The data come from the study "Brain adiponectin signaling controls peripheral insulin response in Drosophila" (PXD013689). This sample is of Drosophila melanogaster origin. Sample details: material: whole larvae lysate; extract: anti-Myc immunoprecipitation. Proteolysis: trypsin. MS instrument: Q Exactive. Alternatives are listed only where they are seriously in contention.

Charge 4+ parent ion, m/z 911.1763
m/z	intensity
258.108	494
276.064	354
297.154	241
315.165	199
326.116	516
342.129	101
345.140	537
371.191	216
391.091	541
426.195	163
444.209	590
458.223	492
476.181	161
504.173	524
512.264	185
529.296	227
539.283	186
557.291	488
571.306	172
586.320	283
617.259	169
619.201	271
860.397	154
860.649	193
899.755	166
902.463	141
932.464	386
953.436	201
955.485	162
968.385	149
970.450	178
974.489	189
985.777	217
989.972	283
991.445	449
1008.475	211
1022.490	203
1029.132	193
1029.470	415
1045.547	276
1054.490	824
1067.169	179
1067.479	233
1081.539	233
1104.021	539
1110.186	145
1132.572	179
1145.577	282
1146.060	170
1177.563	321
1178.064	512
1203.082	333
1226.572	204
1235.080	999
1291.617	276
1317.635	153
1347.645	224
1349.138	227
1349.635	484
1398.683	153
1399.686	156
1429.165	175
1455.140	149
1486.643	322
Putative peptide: VSQELIDC(+57.02)DIDFVEDTTSKVEEEARM(+15.99)PPASSK
Certainty: very strong
Molecular formula: C152H245N39O60S2
Calculated monoisotopic mass: 3640.6760 Da
Bond coverage: 17 of 31
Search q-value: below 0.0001
Species: Drosophila melanogaster
Precursor neutral mass: 3640.676 Da
Fragment matches: 258.108 internal-QE; 276.064 internal-DC(+57.02); 297.154 y8+++; 315.165 b3; 345.140 internal-SQE; 371.191 internal-QEL; 391.091 internal-DC(+57.02)D; 426.195 b4-H2O; 444.209 b4; 458.223 internal-SQEL; 504.173 internal-IDC(+57.02)D; 529.296 a5; 539.283 b5-H2O; 557.291 b5; 586.320 y6; 899.755 y24+++; 932.464 y17++; 970.450 b25+++; 989.972 y18++; 991.445 y26+++; 1022.490 y19-CH4SO++; 1029.132 y27+++; 1029.470 y27+++ 13C; 1054.490 y19++; 1104.021 y20++; 1177.563 y21++; 1178.064 y21++ 13C; 1203.082 y22-CH4SO++; 1226.572 y22-NH3++; 1235.080 y22++; 1291.617 y23++; 1347.645 y12; 1349.138 y24++; 1349.635 y24++ 13C; 1429.165 y25++; 1486.643 y26++